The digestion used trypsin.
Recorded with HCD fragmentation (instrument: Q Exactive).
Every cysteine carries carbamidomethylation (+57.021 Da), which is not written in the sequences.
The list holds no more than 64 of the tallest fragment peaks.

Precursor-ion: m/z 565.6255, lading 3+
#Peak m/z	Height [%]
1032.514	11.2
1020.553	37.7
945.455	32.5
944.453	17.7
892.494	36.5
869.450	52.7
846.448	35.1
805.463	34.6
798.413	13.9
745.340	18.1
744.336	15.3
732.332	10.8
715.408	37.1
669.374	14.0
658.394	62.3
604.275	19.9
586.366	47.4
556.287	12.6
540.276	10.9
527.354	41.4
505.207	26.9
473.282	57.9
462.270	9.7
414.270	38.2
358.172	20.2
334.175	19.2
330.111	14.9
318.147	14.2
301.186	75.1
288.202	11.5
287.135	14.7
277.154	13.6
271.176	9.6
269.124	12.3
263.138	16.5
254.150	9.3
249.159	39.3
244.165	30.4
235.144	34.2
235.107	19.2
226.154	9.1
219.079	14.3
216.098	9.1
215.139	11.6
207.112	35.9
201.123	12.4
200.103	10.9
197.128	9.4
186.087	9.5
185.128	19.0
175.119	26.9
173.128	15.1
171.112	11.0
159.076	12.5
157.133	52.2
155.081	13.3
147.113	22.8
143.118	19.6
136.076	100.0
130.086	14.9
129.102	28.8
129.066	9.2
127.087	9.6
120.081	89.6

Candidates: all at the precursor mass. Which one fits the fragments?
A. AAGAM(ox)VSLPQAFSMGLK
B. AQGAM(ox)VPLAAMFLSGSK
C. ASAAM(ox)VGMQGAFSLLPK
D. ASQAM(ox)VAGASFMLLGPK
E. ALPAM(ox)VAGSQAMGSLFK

Chosen: D (ASQAM(ox)VAGASFMLLGPK). The counts of b and y ions that match are 3 for A, 2 for B, 4 for C, 15 for D and 2 for E.

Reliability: 0.99
Identified fragments: imm. F = 120.08, y1-H2O+ = 129.10, y1-NH3+ = 130.09, y1+ = 147.11, b2+ = 159.08, internal AGA = 200.10, internal GAS = 216.10, y2-H2O+ = 226.15, y2+ = 244.17, b3-H2O+ = 269.12, b3+ = 287.14, y3+ = 301.19, internal AM(ox)V = 318.15, b4+ = 358.17, y4+ = 414.27, b5+ = 505.21, y5+ = 527.35, b6-CH4SO+ = 540.28, b6+ = 604.28, y6+ = 658.39, b8+ = 732.33, y7+ = 805.46, y8+ = 892.49, y10+ = 1020.55